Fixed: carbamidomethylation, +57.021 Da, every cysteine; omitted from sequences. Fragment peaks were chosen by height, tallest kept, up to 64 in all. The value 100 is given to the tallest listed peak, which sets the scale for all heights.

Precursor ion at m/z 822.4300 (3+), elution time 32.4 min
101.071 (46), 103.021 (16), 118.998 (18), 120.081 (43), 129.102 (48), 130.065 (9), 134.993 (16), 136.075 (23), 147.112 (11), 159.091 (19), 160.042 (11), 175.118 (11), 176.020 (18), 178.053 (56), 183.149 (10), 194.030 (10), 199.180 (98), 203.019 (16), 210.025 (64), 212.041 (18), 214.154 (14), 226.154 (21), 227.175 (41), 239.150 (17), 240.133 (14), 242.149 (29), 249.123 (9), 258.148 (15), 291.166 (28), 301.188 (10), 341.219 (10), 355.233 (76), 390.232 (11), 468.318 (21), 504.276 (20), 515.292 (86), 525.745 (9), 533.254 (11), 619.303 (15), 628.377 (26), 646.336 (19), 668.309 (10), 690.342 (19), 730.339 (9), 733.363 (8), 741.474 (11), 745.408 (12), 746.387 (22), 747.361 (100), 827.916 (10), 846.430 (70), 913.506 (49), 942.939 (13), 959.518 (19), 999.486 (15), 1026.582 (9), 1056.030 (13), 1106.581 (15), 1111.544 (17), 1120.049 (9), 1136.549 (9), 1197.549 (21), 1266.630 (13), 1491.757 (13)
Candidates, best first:
#1 IIQLLDDYPKCFIVGADNVGSK [very strong, 99%]
Modified residues: only the fixed ones
Elemental formula: C111H177N27O34S
Monoisotopic mass: 2464.2672 Da
Bond coverage: 17 of 21
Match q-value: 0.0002
Protein match: Large ribosomal subunit protein uL10 (Rplp0, P14869)
Residues: 17-38
Protein's organism: Mus musculus
Observed mass: 2464.268 Da
Residues whose order the peaks leave open: P9-K10, G20-S21
Labelled peaks: 101.071 (imm(Q)); 120.081 (imm(F)); 129.102 (y(1)-H2O); 136.075 (imm(Y)); 147.112 (y(1)); 199.180 (a(2)); 214.154 (internal-IQ-CO); 226.154 (internal-PK); 227.175 (b(2)); 242.149 (internal-IQ); 291.166 (y(3)); 341.219 (internal-IVGA); 355.233 (b(3)); 390.232 (y(4)); 468.318 (b(4)); 504.276 (y(5)); 533.254 (internal-PKCF); 619.303 (y(6)); 646.336 (internal-PKCFI); 690.342 (y(7)); 730.339 (y(8)-NH3); 745.408 (internal-PKCFIV); 746.387 (y(14)^2); 747.361 (y(8)); 827.916 (y(15)^2); 846.430 (y(9)); 942.939 (y(17)^2); 959.518 (y(10)); 999.486 (y(18)^2); 1056.030 (y(19)^2); 1106.581 (y(11)); 1111.544 (y(20)-NH3^2); 1120.049 (y(20)^2); 1266.630 (y(12)); 1491.757 (y(14))

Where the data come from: Taxon: Mus musculus. Experimental condition: strain: C57BL/6; material: testis lysate; treatment: anti-TSSK2 immunoprecipitation; extract: co-immunoprecipitation on Protein G beads. Proteins were cut into peptides with trypsin. The peptide ions were fragmented by HCD; the mass spectrometer was Q Exactive HF.